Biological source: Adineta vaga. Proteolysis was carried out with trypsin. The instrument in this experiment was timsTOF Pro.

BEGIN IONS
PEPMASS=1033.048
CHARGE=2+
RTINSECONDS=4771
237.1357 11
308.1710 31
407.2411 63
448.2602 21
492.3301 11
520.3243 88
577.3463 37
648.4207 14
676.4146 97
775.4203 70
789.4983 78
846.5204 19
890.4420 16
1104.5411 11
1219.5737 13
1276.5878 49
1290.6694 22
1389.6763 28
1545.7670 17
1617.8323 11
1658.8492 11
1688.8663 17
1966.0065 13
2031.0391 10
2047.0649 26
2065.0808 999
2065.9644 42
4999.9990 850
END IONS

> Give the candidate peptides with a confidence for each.
VHAVIGVLGDDVDPMVAVMK (0.99)

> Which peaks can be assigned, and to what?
{"y4": 448.2602, "y7": 775.4203, "y8": 890.4420, "y10": 1104.5411, "y11": 1219.5737, "y12": 1276.5878, "y13": 1389.6763, "y15": 1545.7670, "y16": 1658.8492, "y19": 1966.0065, "b2": 237.1357, "b3": 308.1710, "b4": 407.2411, "b5": 520.3243, "b6": 577.3463, "b7": 676.4146, "b8": 789.4983, "b9": 846.5204, "b13": 1290.6694, "b16": 1617.8323, "b17": 1688.8663, "a5": 492.3301, "a7": 648.4207, "precursor": 2065.0808}

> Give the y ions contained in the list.
y4, y7, y8, y10, y11, y12, y13, y15, y16 and y19.

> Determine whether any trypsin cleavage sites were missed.
The peptide contains none.

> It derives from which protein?
AAA+ ATPase domain-containing protein (EDS130_LOCUS9107, A0A813RKB6, Adineta ricciae), residues 154 to 173; number of other genes with the same peptide: 5.